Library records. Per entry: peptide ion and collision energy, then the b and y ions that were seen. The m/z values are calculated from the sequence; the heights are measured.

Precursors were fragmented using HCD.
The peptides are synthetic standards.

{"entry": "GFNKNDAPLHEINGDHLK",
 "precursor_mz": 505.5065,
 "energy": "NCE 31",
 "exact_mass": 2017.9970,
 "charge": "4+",
 "peakList": [[147.113,15.0,"y1"],[199.132,5.4,"y3²⁺"],[205.097,21.8,"b2"],[260.197,18.5,"y2"],[285.156,4.0,"y5²⁺"],[319.140,2.2,"b3"],[338.656,16.2,"b6²⁺"],[342.177,4.3,"y6²⁺"],[354.849,4.4,"y9³⁺"],[374.175,3.8,"b7²⁺"],[397.256,31.5,"y3"],[424.895,20.8,"y11³⁺"],[446.226,3.2,"b12³⁺"],[447.235,4.7,"b4"],[448.574,4.6,"y12³⁺"],[463.241,1.3,"y8²⁺"],[512.283,4.0,"y4"],[531.770,100.0,"y9²⁺"],[547.773,6.5,"b10²⁺"],[561.278,7.7,"b5"],[567.629,6.2,"y15³⁺"],[569.304,24.6,"y5"],[588.312,23.3,"y10²⁺"],[605.643,16.0,"y16³⁺"],[612.294,9.7,"b11²⁺"],[636.838,95.8,"y11²⁺"],[672.357,16.1,"y12²⁺"],[676.305,80.9,"b6"],[683.347,34.0,"y6"],[729.870,6.5,"y13²⁺"],[747.342,17.7,"b7"],[786.892,12.4,"y14²⁺"],[796.431,27.4,"y7"],[925.474,34.5,"y8"],[957.479,3.7,"b9"],[1062.533,14.1,"y9"],[1175.617,1.2,"y10"]]}

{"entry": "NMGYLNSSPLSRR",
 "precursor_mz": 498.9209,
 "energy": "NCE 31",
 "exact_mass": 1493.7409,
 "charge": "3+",
 "peakList": [[175.119,3.3,"y1"],[246.091,6.8,"b2"],[303.112,2.1,"b3"],[314.698,1.9,"y5²⁺"],[358.214,1.6,"y6²⁺"],[401.730,2.9,"y7²⁺"],[458.752,16.7,"y8²⁺"],[466.175,0.3,"b4"],[515.294,19.3,"y9²⁺"],[596.825,16.0,"y10²⁺"],[625.336,100.0,"y11²⁺"],[628.389,1.0,"y5"],[690.856,7.7,"y12²⁺"],[715.421,0.4,"y6"],[916.496,0.5,"y8"]]}

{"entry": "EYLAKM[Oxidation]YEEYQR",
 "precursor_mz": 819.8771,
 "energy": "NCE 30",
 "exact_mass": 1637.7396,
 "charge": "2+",
 "peakList": [[175.119,23.5,"y1"],[293.113,100.0,"b2"],[303.178,4.8,"y2"],[406.197,57.8,"b3"],[466.241,23.6,"y3"],[477.234,24.7,"b4"],[581.763,54.5,"y8²⁺"],[595.283,31.6,"y4"],[617.282,64.6,"y9²⁺"],[673.824,60.4,"y10²⁺"],[724.326,29.4,"y5"],[752.365,9.4,"b6"],[755.356,29.7,"y11²⁺"],[887.389,80.2,"y6"],[1034.425,96.7,"y7"],[1044.471,3.9,"b8"],[1162.520,46.4,"y8"],[1173.513,4.9,"b9"],[1233.557,50.6,"y9"],[1346.641,11.8,"y10"]]}

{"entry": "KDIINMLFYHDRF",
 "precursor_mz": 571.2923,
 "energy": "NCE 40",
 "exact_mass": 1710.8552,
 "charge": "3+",
 "peakList": [[166.086,100.0,"y1"],[244.129,13.9,"b2"],[287.640,17.2,"y4²⁺"],[322.187,30.8,"y2"],[357.213,12.3,"b3"],[369.172,10.9,"y5²⁺"],[437.214,49.7,"y3"],[442.706,4.1,"y6²⁺"],[470.297,5.6,"b4"],[574.273,28.0,"y4"],[584.340,7.5,"b5"],[638.331,4.2,"b10²⁺"],[715.381,21.0,"b6"],[737.337,30.6,"y5"],[828.465,6.9,"b7"],[884.405,26.2,"y6"],[997.489,9.9,"y7"],[1128.530,4.7,"y8"],[1242.572,3.9,"y9"]]}

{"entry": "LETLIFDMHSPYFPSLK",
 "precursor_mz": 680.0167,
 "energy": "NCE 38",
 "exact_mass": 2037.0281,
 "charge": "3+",
 "peakList": [[147.113,41.4,"y1"],[243.134,70.0,"b2"],[260.197,18.8,"y2"],[344.182,29.0,"b3"],[347.229,11.9,"y3"],[444.282,100.0,"y4"],[538.282,7.1,"y9²⁺"],[591.350,19.9,"y5"],[734.850,13.6,"y12²⁺"],[754.413,5.6,"y6"],[791.392,6.5,"y13²⁺"],[851.466,57.0,"y7"],[898.458,5.6,"y15²⁺"],[938.498,38.2,"y8"],[946.469,5.0,"b16²⁺"],[1075.557,13.6,"y9"],[1206.598,8.2,"y10"],[1468.693,7.7,"y12"]]}

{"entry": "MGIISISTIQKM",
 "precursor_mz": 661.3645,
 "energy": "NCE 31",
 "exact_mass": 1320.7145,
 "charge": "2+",
 "peakList": [[150.058,2.6,"y1"],[189.069,46.4,"b2"],[278.153,32.2,"y2"],[302.153,100.0,"b3"],[406.212,20.9,"y3"],[415.237,8.6,"b4"],[502.269,13.2,"b5"],[510.792,1.0,"y9²⁺"],[519.296,8.8,"y4"],[615.353,4.5,"b6"],[620.344,12.7,"y5"],[707.376,39.9,"y6"],[803.433,1.5,"b8"],[820.460,25.2,"y7"],[907.492,96.3,"y8"],[1020.576,50.7,"y9"],[1133.660,1.4,"y10"],[1190.681,12.3,"y11"]]}

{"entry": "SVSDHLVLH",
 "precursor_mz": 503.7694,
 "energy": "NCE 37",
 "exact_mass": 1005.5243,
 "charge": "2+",
 "peakList": [[156.077,100.0,"y1"],[187.108,17.6,"b2"],[269.161,19.3,"y2"],[274.140,1.8,"b3"],[309.690,15.3,"y5²⁺"],[367.203,3.4,"y6²⁺"],[368.229,13.0,"y3"],[389.167,0.7,"b4"],[410.719,10.1,"y7²⁺"],[460.253,2.7,"y8²⁺"],[481.313,9.9,"y4"],[526.226,14.7,"b5"],[618.372,7.1,"y5"],[639.310,19.2,"b6"],[733.399,2.0,"y6"],[738.378,9.8,"b7"],[820.431,8.2,"y7"],[851.462,1.1,"b8"]]}

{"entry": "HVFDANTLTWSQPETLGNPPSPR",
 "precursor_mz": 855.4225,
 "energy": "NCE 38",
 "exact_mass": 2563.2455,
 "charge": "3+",
 "peakList": [[175.119,29.1,"y1"],[237.135,39.4,"b2"],[272.172,13.9,"y2"],[277.158,12.1,"y5²⁺"],[359.204,5.6,"y3"],[393.182,4.8,"b7²⁺"],[456.257,17.8,"y4"],[499.230,15.4,"b4"],[500.248,10.5,"b9²⁺"],[553.309,83.2,"y5"],[570.267,18.1,"b5"],[667.352,11.4,"y6"],[684.310,24.6,"b6"],[724.374,56.4,"y7"],[785.358,21.9,"b7"],[837.458,17.8,"y8"],[898.442,18.1,"b8"],[938.505,26.7,"y9"],[999.489,13.1,"b9"],[1067.548,8.8,"y10"],[1164.601,100.0,"y11"],[1379.691,9.0,"y13"]]}

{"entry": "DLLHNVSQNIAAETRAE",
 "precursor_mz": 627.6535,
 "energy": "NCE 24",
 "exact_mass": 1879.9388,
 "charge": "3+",
 "peakList": [[148.060,4.3,"y1"],[219.098,1.9,"y2"],[229.118,2.0,"b2"],[303.148,1.0,"y5²⁺"],[338.667,3.0,"y6²⁺"],[346.690,0.8,"b6²⁺"],[374.185,3.9,"y7²⁺"],[375.199,2.7,"y3"],[390.206,1.3,"b7²⁺"],[430.727,2.1,"y8²⁺"],[454.235,3.1,"b8²⁺"],[476.246,11.0,"y4"],[479.261,1.0,"b4"],[487.749,1.2,"y9²⁺"],[511.257,49.0,"b9²⁺"],[551.778,0.6,"y10²⁺"],[567.799,36.6,"b10²⁺"],[593.304,1.4,"b5"],[603.317,13.9,"b11²⁺"],[605.289,21.1,"y5"],[638.836,3.0,"b12²⁺"],[676.326,52.0,"y6"],[692.373,10.4,"b6"],[703.357,1.1,"b13²⁺"],[747.363,100.0,"y7"],[779.405,5.3,"b7"],[831.932,2.9,"b15²⁺"],[860.447,5.4,"y8"],[867.450,3.0,"b16²⁺"],[907.463,8.7,"b8"],[974.490,2.9,"y9"],[1021.506,32.0,"b9"],[1134.590,4.0,"b10"]]}

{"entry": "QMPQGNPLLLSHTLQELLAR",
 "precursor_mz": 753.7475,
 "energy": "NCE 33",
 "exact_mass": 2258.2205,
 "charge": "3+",
 "peakList": [[175.119,5.8,"y1"],[246.156,3.4,"y2"],[260.106,36.3,"b2"],[472.324,3.9,"y4"],[540.812,4.3,"y9²⁺"],[584.328,4.7,"y10²⁺"],[601.367,2.6,"y5"],[640.870,4.5,"y11²⁺"],[697.412,2.9,"y12²⁺"],[729.425,6.2,"y6"],[802.480,27.5,"y14²⁺"],[842.509,8.6,"y7"],[859.502,4.0,"y15²⁺"],[888.012,25.0,"y16²⁺"],[943.557,24.0,"y8"],[952.042,9.6,"y17²⁺"],[1000.568,100.0,"y18²⁺"],[1080.616,12.1,"y9"],[1167.648,22.9,"y10"],[1280.732,15.0,"y11"],[1393.816,6.7,"y12"],[1506.900,2.6,"y13"],[1603.953,10.2,"y14"]]}

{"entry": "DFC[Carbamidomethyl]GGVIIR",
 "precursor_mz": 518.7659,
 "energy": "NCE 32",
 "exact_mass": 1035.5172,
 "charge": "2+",
 "peakList": [[175.119,14.6,"y1"],[250.681,0.4,"y4²⁺"],[263.103,17.6,"b2"],[279.192,0.1,"y5²⁺"],[288.203,9.4,"y2"],[387.718,27.5,"y7²⁺"],[401.287,22.5,"y3"],[423.133,8.3,"b3"],[461.252,1.5,"y8²⁺"],[480.155,0.4,"b4"],[500.355,6.9,"y4"],[537.176,1.4,"b5"],[557.377,22.4,"y5"],[614.398,100.0,"y6"],[636.245,0.9,"b6"],[749.329,0.3,"b7"],[774.429,77.4,"y7"],[921.497,0.5,"y8"]]}

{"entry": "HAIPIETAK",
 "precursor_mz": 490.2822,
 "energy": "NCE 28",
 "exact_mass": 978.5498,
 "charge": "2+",
 "peakList": [[147.113,40.3,"y1"],[209.103,100.0,"b2"],[218.150,14.5,"y2"],[319.198,14.8,"y3"],[322.187,59.1,"b3"],[381.711,6.1,"b7²⁺"],[448.240,4.3,"y4"],[658.377,91.4,"y6"],[661.367,12.7,"b6"],[762.414,13.7,"b7"],[771.461,62.0,"y7"],[833.452,14.4,"b8"],[842.498,43.2,"y8"]]}

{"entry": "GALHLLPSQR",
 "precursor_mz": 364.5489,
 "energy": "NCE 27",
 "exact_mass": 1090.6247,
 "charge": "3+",
 "peakList": [[129.066,4.8,"b2"],[175.119,7.9,"y1"],[242.150,0.8,"b3"],[244.135,33.3,"y4²⁺"],[246.650,1.2,"b5²⁺"],[303.178,7.3,"y2"],[351.719,0.3,"b7²⁺"],[379.209,14.1,"b4"],[390.210,39.2,"y3"],[425.748,7.0,"y7²⁺"],[482.290,3.9,"y8²⁺"],[487.262,100.0,"y4"],[492.293,29.3,"b5"],[517.809,0.4,"y9²⁺"],[600.346,6.5,"y5"],[605.377,13.8,"b6"],[713.430,10.2,"y6"]]}